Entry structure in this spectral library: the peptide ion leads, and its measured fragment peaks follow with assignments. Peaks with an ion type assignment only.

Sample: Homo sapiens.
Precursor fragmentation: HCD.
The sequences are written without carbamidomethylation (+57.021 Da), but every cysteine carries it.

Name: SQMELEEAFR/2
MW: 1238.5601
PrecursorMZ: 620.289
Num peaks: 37
120.081 1 immonium F
158.093 1 y1-NH3
175.119 8 y1
188.103 4 a2
198.088 3 b2-H2O
199.072 10 b2-NH3
216.098 85 b2
233.096 3 internal-ME-CO
243.080 2 internal-ME-H2O
243.134 2 internal-EL
261.091 9 internal-ME
305.161 2 y2-NH3
322.188 6 y2
329.128 1 b3-H2O
330.109 3 b3-NH3
347.139 10 b3
372.178 1 internal-ELE
374.175 2 internal-MEL
376.198 1 y3-NH3
393.225 12 y3
448.187 2 a4
458.167 2 b4-H2O
459.154 3 b4-NH3
476.182 6 b4
503.217 1 internal-MELE
504.257 2 y4-H2O
522.268 20 y4
567.766 4 y9-H2O++
571.256 1 b5-H2O
572.245 1 b5-NH3
633.301 2 y5-H2O
651.310 34 y5
764.394 51 y6
875.428 7 y7-H2O
893.437 46 y7
1024.479 100 y8
1135.511 7 y9-NH3
How sure: 0.99